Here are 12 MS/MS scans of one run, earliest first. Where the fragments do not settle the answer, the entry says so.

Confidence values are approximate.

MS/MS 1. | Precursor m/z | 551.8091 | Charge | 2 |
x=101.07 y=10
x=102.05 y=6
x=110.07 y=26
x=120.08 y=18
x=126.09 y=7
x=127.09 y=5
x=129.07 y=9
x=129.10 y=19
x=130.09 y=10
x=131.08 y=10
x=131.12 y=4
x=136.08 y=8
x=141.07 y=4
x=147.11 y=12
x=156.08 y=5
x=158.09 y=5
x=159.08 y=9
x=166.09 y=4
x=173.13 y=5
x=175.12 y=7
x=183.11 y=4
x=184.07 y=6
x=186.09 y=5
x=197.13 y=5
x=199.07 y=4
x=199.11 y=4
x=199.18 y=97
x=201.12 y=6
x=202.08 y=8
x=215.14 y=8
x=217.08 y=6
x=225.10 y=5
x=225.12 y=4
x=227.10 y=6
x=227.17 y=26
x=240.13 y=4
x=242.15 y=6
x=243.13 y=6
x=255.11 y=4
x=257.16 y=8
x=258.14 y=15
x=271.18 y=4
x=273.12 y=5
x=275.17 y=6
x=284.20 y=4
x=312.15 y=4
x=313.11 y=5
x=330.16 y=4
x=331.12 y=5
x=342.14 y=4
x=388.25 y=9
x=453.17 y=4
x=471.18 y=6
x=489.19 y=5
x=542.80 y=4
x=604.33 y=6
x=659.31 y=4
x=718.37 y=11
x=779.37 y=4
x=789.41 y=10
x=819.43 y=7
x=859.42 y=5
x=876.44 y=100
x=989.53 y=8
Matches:
* IISANSELQK [confident, 99%]
Formula: C47H83N13O17
Precursor error: +0.6 ppm
Matched intensity: 75%
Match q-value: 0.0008
Cleavage: one end was not made by the enzyme
Residues the ladder does not order: S6-E7
Peaks accounted for: 147.11 = y1; 275.17 = y2; 388.25 = y3; 604.33 = y5; 718.37 = y6; 789.41 = y7; 876.44 = y8; 989.53 = y9; 227.17 = b2; 129.10 = y1-H2O; 130.09 = y1-NH3; 257.16 = y2-H2O; 258.14 = y2-NH3; 859.42 = y8-NH3; 199.18 = a2; 542.80 = p-H2O++; 131.08 = SA-CO internal; 141.07 = SA-H2O internal; 158.09 = AN-CO internal; 159.08 = SA internal; 173.13 = IS-CO internal; 183.11 = IS-H2O internal; 184.07 = NS-H2O internal; 186.09 = AN internal; 199.07 = SE-H2O internal; 201.12 = IS internal; 202.08 = NS internal; 215.14 = EL-CO internal; 217.08 = SE internal; 225.12 = EL-H2O internal; 242.15 = LQ internal; 243.13 = EL internal; 255.11 = SAN-H2O internal; 273.12 = SAN internal; 312.15 = SEL-H2O internal; 313.11 = NSE-H2O internal; 330.16 = SEL internal; 331.12 = NSE internal; 101.07 = immonium Q; 102.05 = immonium E

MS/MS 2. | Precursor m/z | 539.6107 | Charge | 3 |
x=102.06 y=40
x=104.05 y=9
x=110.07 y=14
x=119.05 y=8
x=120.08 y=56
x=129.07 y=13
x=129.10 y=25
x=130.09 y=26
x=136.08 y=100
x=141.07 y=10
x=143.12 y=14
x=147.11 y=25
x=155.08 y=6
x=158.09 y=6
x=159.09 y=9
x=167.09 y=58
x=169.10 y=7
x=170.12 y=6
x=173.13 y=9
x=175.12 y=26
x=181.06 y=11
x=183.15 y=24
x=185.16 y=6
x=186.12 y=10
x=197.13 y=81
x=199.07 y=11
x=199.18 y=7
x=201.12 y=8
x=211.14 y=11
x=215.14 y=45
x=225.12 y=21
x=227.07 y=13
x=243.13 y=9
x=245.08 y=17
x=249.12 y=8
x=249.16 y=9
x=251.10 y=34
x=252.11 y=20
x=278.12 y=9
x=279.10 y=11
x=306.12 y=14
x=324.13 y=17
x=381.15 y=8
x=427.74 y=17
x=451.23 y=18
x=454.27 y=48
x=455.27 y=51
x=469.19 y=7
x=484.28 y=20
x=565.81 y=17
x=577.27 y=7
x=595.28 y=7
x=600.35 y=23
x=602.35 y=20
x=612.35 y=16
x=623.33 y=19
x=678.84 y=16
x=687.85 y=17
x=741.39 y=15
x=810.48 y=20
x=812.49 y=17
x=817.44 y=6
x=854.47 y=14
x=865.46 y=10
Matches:
* ELEDYLIEH[Carbamidomethyl]GTIK [leaning, 70%]
Peaks accounted for: 147.11 = y1; 612.35 = y5; 741.39 = y6; 854.47 = y7; 427.74 = y7++; 484.28 = y8++; 565.81 = y9++; 623.33 = y10++; 687.85 = y11++; 243.13 = b2; 129.10 = y1-H2O; 130.09 = y1-NH3; 201.12 = y4-NH3++; 678.84 = y11-H2O++; 225.12 = b2-H2O; 469.19 = b4-H2O; 102.06 = a1; 215.14 = a2; 381.15 = EH[Carbamidomethyl]G internal; 110.07 = immonium H; 136.08 = immonium Y

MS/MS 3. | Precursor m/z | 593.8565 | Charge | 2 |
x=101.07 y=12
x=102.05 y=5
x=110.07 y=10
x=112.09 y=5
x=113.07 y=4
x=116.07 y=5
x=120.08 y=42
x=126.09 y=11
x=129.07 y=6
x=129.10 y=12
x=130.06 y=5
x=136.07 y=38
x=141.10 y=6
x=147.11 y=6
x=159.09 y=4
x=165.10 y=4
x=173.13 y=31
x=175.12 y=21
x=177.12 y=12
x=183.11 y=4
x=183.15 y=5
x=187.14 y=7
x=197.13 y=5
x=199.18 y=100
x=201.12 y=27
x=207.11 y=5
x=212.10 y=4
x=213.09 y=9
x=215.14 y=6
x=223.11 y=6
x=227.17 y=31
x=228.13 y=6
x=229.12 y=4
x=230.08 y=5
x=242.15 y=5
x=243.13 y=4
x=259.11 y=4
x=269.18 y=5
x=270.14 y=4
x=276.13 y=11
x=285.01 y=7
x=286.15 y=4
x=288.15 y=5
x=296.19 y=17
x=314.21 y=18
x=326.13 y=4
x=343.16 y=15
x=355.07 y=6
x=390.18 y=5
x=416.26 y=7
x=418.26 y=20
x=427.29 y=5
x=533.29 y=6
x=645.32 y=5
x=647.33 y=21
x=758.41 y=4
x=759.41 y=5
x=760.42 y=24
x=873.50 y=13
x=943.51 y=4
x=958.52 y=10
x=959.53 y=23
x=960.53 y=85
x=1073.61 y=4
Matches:
* IISLLNDLQR as its M+2 isotope [confident, 99%]
Formula: C52H93N15O16
Matched intensity: 48%
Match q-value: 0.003
Residues the ladder does not order: N6-D7, L8-Q9
Peaks accounted for: 175.12 = y1; 416.26 = y3; 645.32 = y5; 758.41 = y6; 958.52 = y8; 227.17 = b2; 314.21 = b3; 427.29 = b4; 286.15 = y2-NH3; 296.19 = b3-H2O; 199.18 = a2; 343.16 = LND internal; 101.07 = immonium Q; 112.09 = immonium R-NH3; 759.41 = y6 13C; 760.42 = y6 13C2; 959.53 = y8 13C; 960.53 = y8 13C2

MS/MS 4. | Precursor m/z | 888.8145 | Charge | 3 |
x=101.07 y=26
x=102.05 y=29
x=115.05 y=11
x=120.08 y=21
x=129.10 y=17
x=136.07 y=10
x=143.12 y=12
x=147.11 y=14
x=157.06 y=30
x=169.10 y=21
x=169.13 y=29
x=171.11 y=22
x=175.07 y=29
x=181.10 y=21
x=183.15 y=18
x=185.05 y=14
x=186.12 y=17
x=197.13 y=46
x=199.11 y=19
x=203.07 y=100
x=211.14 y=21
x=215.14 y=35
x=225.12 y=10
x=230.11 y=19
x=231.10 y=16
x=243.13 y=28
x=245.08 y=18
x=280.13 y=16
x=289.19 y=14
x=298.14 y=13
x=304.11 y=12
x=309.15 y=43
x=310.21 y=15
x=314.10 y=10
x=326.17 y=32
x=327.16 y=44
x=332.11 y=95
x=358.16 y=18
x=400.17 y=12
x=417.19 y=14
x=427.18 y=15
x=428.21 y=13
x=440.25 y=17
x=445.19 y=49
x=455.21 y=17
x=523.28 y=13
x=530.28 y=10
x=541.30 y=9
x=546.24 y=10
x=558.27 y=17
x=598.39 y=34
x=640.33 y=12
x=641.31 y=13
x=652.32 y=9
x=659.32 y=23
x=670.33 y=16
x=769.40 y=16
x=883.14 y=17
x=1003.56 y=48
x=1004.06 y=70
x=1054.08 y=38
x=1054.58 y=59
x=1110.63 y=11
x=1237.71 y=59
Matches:
* SDELLTPTQITEVPVEEK[Carbamidomethyl]PIVAAK [doubtful, 25%]
* SDELLTPTQITEVPVEE[Carbamidomethyl]KPIVAAK [doubtful, 5%]
* SDELLTPTQITEVPVE[Carbamidomethyl]EKPIVAAK [doubtful, 5%]
Peaks accounted for, assuming the first: 147.11 = y1; 289.19 = y3; 598.39 = y6; 1237.71 = y11; 1003.56 = y18++; 1054.08 = y19++; 1110.63 = y20++; 203.07 = b2; 332.11 = b3; 445.19 = b4; 558.27 = b5; 659.32 = b6; 129.10 = y1-H2O; 185.05 = b2-H2O; 314.10 = b3-H2O; 427.18 = b4-H2O; 641.31 = b6-H2O; 175.07 = a2; 304.11 = a3; 417.19 = a4; 530.28 = a5; 883.14 = p-NH3+++; 309.15 = PTQ-H2O internal; 310.21 = PIV internal; 326.17 = EVP internal; 327.16 = PTQ internal; 358.16 = DEL internal; 428.21 = TPTQ internal; 440.25 = PTQI internal; 455.21 = PVEE internal; 541.30 = PTQIT internal; 640.33 = PVEEK[Carbamidomethyl] internal; 670.33 = PTQITE internal; 101.07 = immonium Q; 102.05 = immonium E; 1004.06 = y18++ 13C; 1054.58 = y19++ 13C

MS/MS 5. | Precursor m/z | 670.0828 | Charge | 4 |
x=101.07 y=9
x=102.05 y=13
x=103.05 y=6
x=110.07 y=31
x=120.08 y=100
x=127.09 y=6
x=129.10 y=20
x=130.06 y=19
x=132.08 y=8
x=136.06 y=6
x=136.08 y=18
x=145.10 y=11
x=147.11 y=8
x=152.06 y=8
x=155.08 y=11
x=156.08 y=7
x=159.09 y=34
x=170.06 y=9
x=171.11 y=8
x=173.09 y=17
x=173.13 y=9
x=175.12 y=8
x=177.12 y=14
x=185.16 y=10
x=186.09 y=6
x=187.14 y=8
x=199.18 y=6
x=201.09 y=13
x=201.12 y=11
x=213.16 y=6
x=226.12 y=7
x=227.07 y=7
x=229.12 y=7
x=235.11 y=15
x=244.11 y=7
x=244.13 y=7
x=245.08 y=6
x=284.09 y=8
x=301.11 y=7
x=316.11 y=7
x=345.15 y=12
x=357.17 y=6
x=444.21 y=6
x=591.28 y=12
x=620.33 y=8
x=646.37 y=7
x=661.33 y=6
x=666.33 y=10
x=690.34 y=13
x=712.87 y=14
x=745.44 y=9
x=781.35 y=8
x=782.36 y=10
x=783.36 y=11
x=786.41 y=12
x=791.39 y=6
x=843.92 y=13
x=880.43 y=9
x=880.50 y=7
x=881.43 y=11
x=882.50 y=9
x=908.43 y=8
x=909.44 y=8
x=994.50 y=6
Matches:
* DKEAFVTAEDFGQDLEHVEVLQR as its M+2 isotope [fairly confident, 85%]
Formula: C117H179N31O41
Matched intensity: 32%
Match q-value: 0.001
Residues the ladder does not order: D1-K2, E3-A4, A8-E16, H17-Q22
Peaks accounted for: 175.12 = y1; 880.50 = y7; 244.13 = b2; 444.21 = b4; 591.28 = b5; 690.34 = b6; 791.39 = b7; 226.12 = b2-H2O; 301.11 = GQD internal; 316.11 = AED internal; 357.17 = QDL internal; 101.07 = immonium Q; 102.05 = immonium E; 110.07 = immonium H; 120.08 = immonium F

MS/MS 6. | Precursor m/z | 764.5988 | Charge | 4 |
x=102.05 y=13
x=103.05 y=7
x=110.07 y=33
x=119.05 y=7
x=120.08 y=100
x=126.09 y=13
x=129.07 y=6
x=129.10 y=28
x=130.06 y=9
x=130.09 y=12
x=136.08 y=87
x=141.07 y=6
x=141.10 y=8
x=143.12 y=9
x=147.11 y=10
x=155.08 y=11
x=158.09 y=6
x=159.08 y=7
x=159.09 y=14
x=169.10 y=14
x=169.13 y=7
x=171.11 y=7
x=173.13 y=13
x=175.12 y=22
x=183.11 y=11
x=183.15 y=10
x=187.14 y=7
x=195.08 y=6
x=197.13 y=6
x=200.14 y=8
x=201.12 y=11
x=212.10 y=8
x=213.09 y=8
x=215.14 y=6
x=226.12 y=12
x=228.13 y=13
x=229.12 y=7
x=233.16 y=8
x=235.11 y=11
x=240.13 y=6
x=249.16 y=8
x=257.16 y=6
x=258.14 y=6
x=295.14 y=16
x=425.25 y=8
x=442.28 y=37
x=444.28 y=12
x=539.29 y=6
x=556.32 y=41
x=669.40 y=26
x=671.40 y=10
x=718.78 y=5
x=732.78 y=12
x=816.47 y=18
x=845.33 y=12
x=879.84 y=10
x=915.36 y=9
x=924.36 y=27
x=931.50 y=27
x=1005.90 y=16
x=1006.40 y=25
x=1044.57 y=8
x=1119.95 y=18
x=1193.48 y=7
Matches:
* KSDGEDYEGHC[Carbamidomethyl]WPGASAYLDFLNPAVR as its M+1 isotope [fairly confident, 90%]
Formula: C135H192N36O44S
Matched intensity: 73%
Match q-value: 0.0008
Residues the ladder does not order: K1-W12, P13-A15, S16-Y18, P24-V26
Peaks accounted for: 175.12 = y1; 442.28 = y4; 556.32 = y5; 669.40 = y6; 816.47 = y7; 931.50 = y8; 1044.57 = y9; 732.78 = b12++; 845.33 = b15++; 1005.90 = b18++; 1119.95 = b20++; 1193.48 = b21++; 158.09 = y1-NH3; 257.16 = y2-NH3; 425.25 = y4-NH3; 539.29 = y5-NH3; 879.84 = b16-H2O++; 915.36 = b17-H2O++; 129.07 = GA internal; 141.07 = AS-H2O internal; 141.10 = PA-CO internal; 143.12 = AV-CO internal; 155.08 = PG internal; 159.08 = AS internal; 169.10 = PA internal; 171.11 = AV internal; 200.14 = LN-CO internal; 201.12 = LD-CO internal; 212.10 = NP internal; 226.12 = PGA internal; 228.13 = LN internal; 229.12 = LD internal; 235.11 = AY internal; 102.05 = immonium E; 110.07 = immonium H; 120.08 = immonium F; 136.08 = immonium Y; 159.09 = immonium W; 1006.40 = b18++ 13C

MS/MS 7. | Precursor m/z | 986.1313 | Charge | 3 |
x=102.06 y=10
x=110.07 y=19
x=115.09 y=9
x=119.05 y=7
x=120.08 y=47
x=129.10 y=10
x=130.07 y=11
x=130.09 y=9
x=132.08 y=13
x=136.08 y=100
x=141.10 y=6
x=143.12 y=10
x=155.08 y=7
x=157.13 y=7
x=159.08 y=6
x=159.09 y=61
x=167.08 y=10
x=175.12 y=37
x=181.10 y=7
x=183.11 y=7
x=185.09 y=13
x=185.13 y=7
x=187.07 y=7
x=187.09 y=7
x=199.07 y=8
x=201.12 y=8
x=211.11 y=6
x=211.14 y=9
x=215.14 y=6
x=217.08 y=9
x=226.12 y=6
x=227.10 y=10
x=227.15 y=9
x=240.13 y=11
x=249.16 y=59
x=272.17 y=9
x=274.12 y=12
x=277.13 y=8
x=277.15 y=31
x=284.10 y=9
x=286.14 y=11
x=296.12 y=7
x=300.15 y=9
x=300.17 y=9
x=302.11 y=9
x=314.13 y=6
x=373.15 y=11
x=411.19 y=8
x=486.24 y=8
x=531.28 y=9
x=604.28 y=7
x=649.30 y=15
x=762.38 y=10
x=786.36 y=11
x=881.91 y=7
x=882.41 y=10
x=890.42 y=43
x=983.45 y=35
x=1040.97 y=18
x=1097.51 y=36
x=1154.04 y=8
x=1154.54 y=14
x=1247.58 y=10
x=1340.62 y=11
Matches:
* YLADWIIDGEPPSELFDTDANRFDR as its M+1 isotope [fairly confident, 90%]
Formula: C133H191N33O44
Matched intensity: 75%
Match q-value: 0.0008
Residues the ladder does not order: Y1-L2, A3-W5, G9-E10, P11-D24
Peaks accounted for: 175.12 = y1; 890.42 = y15++; 983.45 = y17++; 1040.97 = y18++; 1097.51 = y19++; 1154.04 = y20++; 277.15 = b2; 649.30 = b5; 762.38 = b6; 881.91 = y15-NH3++; 249.16 = a2; 157.13 = LA-CO internal; 159.08 = AD-CO internal; 167.08 = PS-H2O internal; 185.09 = PS internal; 185.13 = LA internal; 187.07 = AD internal; 199.07 = SE-H2O internal; 217.08 = SE internal; 227.10 = EP internal; 272.17 = WI-CO internal; 274.12 = DW-CO internal; 286.14 = IDG internal; 296.12 = PSE-H2O internal; 300.15 = LAD internal; 300.17 = WI internal; 302.11 = DW internal; 314.13 = PSE internal; 373.15 = ADW internal; 411.19 = EPPS internal; 486.24 = LADW internal; 102.06 = immonium E; 120.08 = immonium F; 136.08 = immonium Y; 159.09 = immonium W; 882.41 = y15-NH3++ 13C; 1154.54 = y20++ 13C

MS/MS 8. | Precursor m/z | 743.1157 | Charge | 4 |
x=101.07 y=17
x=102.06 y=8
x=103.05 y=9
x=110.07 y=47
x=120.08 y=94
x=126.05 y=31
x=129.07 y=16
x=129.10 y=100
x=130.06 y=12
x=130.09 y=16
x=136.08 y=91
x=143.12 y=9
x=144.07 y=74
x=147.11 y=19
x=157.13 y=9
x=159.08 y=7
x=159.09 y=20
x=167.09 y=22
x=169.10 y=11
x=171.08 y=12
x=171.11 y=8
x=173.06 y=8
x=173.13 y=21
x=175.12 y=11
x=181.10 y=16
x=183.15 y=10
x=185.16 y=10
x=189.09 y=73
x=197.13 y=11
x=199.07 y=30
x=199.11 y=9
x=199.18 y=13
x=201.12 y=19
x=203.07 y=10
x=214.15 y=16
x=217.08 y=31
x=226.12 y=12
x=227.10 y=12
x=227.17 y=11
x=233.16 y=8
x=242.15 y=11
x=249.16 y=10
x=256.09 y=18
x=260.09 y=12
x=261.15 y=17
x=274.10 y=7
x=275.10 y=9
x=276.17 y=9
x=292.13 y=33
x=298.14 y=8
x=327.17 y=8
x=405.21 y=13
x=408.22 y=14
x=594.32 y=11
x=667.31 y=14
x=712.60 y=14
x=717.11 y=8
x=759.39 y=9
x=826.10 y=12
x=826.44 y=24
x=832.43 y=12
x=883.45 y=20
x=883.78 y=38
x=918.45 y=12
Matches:
* DTGDSLYQIIFKPEMDGSH[Carbamidomethyl]AISVFNK [doubtful, 30%]
* DTGDSLYQIIFK[Carbamidomethyl]PEMDGSHAISVFNK [doubtful, 5%]
Peaks accounted for, assuming the first: 147.11 = y1; 261.15 = y2; 408.22 = y3; 594.32 = y5; 918.45 = y24+++; 217.08 = b2; 274.10 = b3; 129.10 = y1-H2O; 130.09 = y1-NH3; 199.07 = b2-H2O; 256.09 = b3-H2O; 189.09 = a2; 260.09 = GDS internal; 405.21 = LYQ internal; 101.07 = immonium Q; 102.06 = immonium E; 110.07 = immonium H; 120.08 = immonium F; 136.08 = immonium Y

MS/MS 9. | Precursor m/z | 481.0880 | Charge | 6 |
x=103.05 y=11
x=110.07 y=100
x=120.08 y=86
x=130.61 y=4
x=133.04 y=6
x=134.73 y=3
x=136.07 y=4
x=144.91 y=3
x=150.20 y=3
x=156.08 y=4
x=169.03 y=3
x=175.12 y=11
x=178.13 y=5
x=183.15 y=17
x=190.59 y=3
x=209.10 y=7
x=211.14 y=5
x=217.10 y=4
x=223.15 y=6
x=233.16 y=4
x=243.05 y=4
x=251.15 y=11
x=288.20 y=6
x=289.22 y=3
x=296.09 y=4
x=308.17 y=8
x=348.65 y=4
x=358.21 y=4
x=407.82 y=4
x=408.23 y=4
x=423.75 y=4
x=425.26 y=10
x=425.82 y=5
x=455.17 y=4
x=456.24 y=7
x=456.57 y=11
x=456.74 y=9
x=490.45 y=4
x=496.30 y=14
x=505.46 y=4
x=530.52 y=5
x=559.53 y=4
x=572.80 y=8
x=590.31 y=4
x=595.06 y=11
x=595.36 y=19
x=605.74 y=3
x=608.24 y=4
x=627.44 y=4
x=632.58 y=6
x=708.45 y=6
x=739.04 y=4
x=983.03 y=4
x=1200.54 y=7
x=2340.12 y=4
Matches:
* FPLFSAVHQIC[Carbamidomethyl]QGHISPDHLVAHLR as its M+2 isotope [fairly confident, 90%]
Formula: C131H199N39O33S
Matched intensity: 65%
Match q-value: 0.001
Residues the ladder does not order: P2-L3, F4-H19
Peaks accounted for: 175.12 = y1; 288.20 = y2; 425.26 = y3; 496.30 = y4; 595.36 = y5; 708.45 = y6; 456.24 = y24^6; 358.21 = b3; 408.23 = y3-NH3; 183.15 = PL-CO internal; 209.10 = AH internal; 211.14 = PL internal; 223.15 = HI-CO internal; 251.15 = HI internal; 308.17 = AVH internal; 110.07 = immonium H; 120.08 = immonium F; 133.04 = immonium C(cam)

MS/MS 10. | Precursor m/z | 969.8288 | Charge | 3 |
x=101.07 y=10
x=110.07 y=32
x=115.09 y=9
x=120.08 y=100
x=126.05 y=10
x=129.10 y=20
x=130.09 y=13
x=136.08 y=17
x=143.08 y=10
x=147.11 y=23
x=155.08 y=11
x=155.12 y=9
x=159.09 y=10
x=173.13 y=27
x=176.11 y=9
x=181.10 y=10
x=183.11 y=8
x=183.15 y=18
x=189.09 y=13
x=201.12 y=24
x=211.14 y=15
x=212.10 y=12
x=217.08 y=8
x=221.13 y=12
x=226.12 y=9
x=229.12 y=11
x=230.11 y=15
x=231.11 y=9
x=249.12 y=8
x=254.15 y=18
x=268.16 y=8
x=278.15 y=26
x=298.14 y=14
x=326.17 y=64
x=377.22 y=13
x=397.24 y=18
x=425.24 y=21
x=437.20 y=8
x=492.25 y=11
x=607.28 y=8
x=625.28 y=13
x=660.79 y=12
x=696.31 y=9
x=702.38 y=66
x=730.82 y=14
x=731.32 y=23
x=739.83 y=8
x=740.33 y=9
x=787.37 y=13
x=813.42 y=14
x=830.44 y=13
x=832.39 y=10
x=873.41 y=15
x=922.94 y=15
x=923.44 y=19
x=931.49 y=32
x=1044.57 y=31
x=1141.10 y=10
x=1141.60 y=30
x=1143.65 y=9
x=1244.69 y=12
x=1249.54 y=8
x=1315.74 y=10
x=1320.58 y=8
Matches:
* DTPTTHFGSSFAAASIATVLTQPLDVMK as its M+1 isotope [confident, 99%]
Formula: C129H204N32O42S
Matched intensity: 79%
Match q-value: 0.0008
Residues the ladder does not order: D1-T2, P3-A12, P23-L24
Peaks accounted for: 147.11 = y1; 278.15 = y2; 377.22 = y3; 492.25 = y4; 702.38 = y6; 830.44 = y7; 931.49 = y8; 1044.57 = y9; 1143.65 = y10; 1244.69 = y11; 1315.74 = y12; 217.08 = b2; 1249.54 = b12; 625.28 = b12++; 1320.58 = b13; 660.79 = b13++; 696.31 = b14++; 739.83 = b15++; 129.10 = y1-H2O; 130.09 = y1-NH3; 813.42 = y7-NH3; 730.82 = b15-H2O++; 787.37 = b16-H2O++; 873.41 = b18-H2O++; 922.94 = b19-H2O++; 189.09 = a2; 115.09 = AA-CO internal; 143.08 = AA internal; 173.13 = SI-CO internal; 183.11 = SI-H2O internal; 183.15 = PL-CO internal; 201.12 = SI internal; 211.14 = PL internal; 212.10 = TQ-H2O internal; 226.12 = QP internal; 229.12 = LD internal; 230.11 = TQ internal; 326.17 = PLD internal; 425.24 = PLDV internal; 101.07 = immonium Q; 110.07 = immonium H; 120.08 = immonium F; 731.32 = b15-H2O++ 13C; 740.33 = b15++ 13C; 923.44 = b19-H2O++ 13C

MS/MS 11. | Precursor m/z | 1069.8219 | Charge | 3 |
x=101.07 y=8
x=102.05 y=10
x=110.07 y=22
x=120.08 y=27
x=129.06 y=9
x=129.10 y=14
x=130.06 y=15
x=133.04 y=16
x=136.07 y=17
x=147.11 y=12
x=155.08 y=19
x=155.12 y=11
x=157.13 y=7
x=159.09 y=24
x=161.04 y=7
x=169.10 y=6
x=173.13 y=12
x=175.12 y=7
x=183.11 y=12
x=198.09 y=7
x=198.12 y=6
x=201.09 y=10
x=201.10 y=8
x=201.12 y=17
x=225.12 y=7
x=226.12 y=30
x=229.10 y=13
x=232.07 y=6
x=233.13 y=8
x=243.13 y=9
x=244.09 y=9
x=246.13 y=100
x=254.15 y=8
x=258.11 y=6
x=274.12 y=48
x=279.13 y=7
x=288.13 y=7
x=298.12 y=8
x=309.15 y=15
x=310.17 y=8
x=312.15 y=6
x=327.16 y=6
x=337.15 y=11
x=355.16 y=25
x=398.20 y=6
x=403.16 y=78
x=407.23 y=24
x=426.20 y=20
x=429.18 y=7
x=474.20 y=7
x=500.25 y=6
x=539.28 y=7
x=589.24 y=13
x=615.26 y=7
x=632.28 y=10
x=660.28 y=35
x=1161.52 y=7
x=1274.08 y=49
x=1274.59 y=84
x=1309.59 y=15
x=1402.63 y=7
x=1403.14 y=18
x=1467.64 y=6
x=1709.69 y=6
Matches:
* C[Carbamidomethyl]LEWAPGAEALSLVGDFNDWNTESHPYK as its M+1 isotope [fairly confident, 90%]
Formula: C144H204N36O46S
Matched intensity: 81%
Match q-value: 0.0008
Residues the ladder does not order: C1-L2, P6-V14, G15-D19, W20-H25
Peaks accounted for: 147.11 = y1; 310.17 = y2; 407.23 = y3; 1161.52 = y9; 1709.69 = y14; 1274.08 = y23++; 1309.59 = y24++; 1402.63 = y25++; 274.12 = b2; 403.16 = b3; 589.24 = b4; 660.28 = b5; 129.10 = y1-H2O; 133.04 = a1; 246.13 = a2; 632.28 = a5; 101.07 = GA-CO internal; 129.06 = GA internal; 155.08 = PG internal; 169.10 = AP internal; 173.13 = LS-CO internal; 183.11 = LS-H2O internal; 201.09 = AE internal; 201.12 = LS internal; 225.12 = LE-H2O internal; 226.12 = APG internal; 243.13 = LE internal; 258.11 = GAE internal; 355.16 = PGAE internal; 426.20 = PGAEA internal; 500.25 = LEWA internal; 539.28 = PGAEAL internal; 102.05 = immonium E; 110.07 = immonium H; 120.08 = immonium F; 136.07 = immonium Y; 159.09 = immonium W; 1274.59 = y23++ 13C; 1403.14 = y25++ 13C

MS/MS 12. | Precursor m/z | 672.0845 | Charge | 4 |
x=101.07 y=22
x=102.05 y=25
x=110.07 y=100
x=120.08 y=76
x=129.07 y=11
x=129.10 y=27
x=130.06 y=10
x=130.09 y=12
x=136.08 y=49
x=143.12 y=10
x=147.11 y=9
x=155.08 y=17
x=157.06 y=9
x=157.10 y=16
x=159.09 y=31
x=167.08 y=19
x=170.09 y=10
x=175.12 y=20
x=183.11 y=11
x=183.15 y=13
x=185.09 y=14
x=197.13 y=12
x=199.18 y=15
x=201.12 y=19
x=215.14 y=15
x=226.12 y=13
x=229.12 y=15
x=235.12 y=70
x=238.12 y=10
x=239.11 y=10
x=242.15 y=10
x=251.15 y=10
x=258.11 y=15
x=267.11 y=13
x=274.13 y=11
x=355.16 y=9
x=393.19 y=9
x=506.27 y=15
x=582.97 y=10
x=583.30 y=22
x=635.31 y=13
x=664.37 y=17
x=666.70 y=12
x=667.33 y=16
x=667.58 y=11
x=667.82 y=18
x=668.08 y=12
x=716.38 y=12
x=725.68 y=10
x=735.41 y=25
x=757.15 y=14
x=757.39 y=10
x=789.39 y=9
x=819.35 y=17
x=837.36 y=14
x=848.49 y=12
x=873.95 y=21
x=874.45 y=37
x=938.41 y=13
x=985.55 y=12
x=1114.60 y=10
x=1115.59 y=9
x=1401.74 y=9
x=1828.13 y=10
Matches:
* HPSALESDTPSYWVEHLATFAIGR as its M+1 isotope [confident, 99%]
Formula: C122H178N32O37
Matched intensity: 69%
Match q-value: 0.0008
Residues the ladder does not order: H1-P2, S3-A4, S7-D8, P10-V14, T19-G23
Peaks accounted for: 175.12 = y1; 664.37 = y6; 735.41 = y7; 848.49 = y8; 985.55 = y9; 1114.60 = y10; 873.95 = y15++; 582.97 = y15+++; 235.12 = b2; 393.19 = b4; 506.27 = b5; 635.31 = b6; 837.36 = b8; 938.41 = b9; 819.35 = b8-H2O; 667.33 = p-H2O++++; 667.58 = p-NH3++++; 157.10 = PS-CO internal; 167.08 = PS-H2O internal; 185.09 = PS internal; 201.12 = VE-CO internal; 229.12 = VE internal; 239.11 = EH-CO internal; 242.15 = AIG internal; 251.15 = HL internal; 267.11 = EH internal; 102.05 = immonium E; 110.07 = immonium H; 120.08 = immonium F; 136.08 = immonium Y; 159.09 = immonium W; 583.30 = y15+++ 13C; 667.82 = p-NH3++++ 13C; 668.08 = p-NH3++++ 13C2; 874.45 = y15++ 13C

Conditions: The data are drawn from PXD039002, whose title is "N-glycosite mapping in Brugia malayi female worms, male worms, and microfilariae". Sample source (organism): Brugia malayi. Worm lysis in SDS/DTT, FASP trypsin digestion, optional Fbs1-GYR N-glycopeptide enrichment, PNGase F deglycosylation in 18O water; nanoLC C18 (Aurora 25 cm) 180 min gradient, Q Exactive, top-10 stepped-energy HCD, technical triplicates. Experimental condition: material: microfilariae; time: microfilariae; treatment: PNGase F deglycosylation in 18O water; extract: total tryptic peptides (no enrichment). The proteins had been digested by trypsin. MS2 spectra: HCD, acquired on Q Exactive.